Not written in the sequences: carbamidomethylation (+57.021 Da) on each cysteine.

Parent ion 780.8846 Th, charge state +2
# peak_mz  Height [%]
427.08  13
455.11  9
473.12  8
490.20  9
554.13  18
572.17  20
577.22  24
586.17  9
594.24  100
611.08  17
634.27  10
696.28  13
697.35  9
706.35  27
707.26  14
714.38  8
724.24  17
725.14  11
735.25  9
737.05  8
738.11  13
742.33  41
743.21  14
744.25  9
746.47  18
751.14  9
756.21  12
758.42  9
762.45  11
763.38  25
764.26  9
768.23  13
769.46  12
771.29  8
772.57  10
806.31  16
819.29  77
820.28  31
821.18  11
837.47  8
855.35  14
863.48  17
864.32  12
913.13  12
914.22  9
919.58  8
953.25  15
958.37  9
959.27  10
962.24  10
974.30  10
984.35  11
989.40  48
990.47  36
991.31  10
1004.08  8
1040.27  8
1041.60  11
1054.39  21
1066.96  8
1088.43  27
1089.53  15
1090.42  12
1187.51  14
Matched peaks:
mz,ion
455.11,b4-H2O
473.12,b4
490.20,y4
554.13,b5-H2O
572.17,b5
577.22,y5
706.35,y6
707.26,y6 isotope
724.24,b7-H2O
742.33,b7
743.21,b7 isotope
819.29,y7
820.28,y7 isotope
855.35,b8
984.35,b9
989.40,y9
990.47,y9 isotope
1088.43,y10
1089.53,y10 isotope
Possible peptides: {"EDDIVGILESDDIK": "highly likely, 90%"}
Modifications: none | Molecular formula: C66H109N15O28 | Precursor mass error: -1.3 ppm | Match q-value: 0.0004 | Observed mass: 1559.755 Da | Residues whose order the peaks leave open: E1-I4, G6-I7, D11-K14

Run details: For digestion, trypsin was used. Fragmentation by CID. The fragment scans are low resolution (about ±0.5 m/z).